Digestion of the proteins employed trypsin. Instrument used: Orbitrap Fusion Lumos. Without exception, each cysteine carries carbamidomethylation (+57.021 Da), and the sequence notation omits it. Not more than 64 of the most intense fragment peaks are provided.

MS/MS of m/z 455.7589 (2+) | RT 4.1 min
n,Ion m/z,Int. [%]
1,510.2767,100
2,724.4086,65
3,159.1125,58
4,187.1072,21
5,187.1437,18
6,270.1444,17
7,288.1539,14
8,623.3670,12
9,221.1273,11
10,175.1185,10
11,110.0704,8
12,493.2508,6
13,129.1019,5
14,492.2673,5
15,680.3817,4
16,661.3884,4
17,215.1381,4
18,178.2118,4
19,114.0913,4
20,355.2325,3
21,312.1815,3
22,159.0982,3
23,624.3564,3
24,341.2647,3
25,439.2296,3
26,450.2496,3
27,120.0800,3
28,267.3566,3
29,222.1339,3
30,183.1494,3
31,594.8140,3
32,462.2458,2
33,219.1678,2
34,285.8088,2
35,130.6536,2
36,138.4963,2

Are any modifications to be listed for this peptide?
No modifications to list.

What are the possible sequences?
SVTLPTHR (99%)

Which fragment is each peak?
  510.28 y4
  724.41 y6
  159.11 a2
  187.11 b2
  187.14 int TL-CO
  270.14 b3-H2O
  288.15 b3
  623.37 y5
  175.12 y1
  110.07 imm. H
  493.25 y4-NH3
  492.27 y4-H2O
  215.14 int TL

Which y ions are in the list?
y1, y4, y5 and y6.